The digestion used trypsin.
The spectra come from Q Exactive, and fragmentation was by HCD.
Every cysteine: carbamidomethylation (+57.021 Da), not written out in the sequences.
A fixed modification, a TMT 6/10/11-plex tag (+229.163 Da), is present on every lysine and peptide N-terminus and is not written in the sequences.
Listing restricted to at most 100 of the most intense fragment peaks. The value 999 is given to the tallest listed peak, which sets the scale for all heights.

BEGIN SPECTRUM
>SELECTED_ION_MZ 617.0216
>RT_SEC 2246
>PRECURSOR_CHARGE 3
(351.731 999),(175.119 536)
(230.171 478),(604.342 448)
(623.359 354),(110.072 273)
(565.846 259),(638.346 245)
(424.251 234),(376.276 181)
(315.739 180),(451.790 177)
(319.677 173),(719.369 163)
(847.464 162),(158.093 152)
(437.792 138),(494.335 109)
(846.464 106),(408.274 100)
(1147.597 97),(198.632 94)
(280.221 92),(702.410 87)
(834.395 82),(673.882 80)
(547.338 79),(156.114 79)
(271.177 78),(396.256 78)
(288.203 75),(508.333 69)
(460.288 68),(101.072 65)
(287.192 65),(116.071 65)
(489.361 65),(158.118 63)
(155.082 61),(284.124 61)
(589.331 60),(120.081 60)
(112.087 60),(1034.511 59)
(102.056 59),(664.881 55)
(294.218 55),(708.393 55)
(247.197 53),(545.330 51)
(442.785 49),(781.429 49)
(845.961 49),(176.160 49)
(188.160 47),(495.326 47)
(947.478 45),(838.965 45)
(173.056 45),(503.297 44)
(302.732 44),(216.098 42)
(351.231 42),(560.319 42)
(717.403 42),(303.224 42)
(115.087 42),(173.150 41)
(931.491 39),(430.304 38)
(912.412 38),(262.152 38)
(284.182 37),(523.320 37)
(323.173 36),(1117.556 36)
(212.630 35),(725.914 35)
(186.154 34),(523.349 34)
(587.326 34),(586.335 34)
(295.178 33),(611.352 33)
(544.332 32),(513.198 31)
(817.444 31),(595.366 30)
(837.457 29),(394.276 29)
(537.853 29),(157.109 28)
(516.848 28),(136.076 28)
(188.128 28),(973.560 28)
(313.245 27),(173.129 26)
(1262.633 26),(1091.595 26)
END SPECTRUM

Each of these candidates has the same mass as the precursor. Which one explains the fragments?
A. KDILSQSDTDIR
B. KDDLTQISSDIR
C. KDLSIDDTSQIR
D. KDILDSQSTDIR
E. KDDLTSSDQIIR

(C)
Matching b and y ions: 11 for A, 7 for B, 20 for C, 11 for D and 7 for E.

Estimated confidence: 0.99
Peak annotations: 175.12 (y1), 288.20 (y2), 503.30 (y4), 604.34 (y5), 719.37 (y6), 834.40 (y7), 947.48 (y8), 1034.51 (y9), 1147.60 (y10), 1262.63 (y11), 294.22 (b1(2+)), 351.73 (b2(2+)), 408.27 (b3(2+)), 451.79 (b4(2+)), 508.33 (b5(2+)), 565.85 (b6(2+)), 623.36 (b7(2+)), 673.88 (b8(2+)), 717.40 (b9(2+)), 781.43 (b10(2+)), 157.11 (y1-H2O), 158.09 (y1-NH3), 271.18 (y2-NH3), 586.34 (y5-H2O), 442.79 (b4-H2O(2+)), 664.88 (b8-H2O(2+)), 708.39 (b9-H2O(2+)), 216.10 (int SQ), 101.07 (Imm-Q), 112.09 (Imm-R-NH3), 230.17 (intact tag)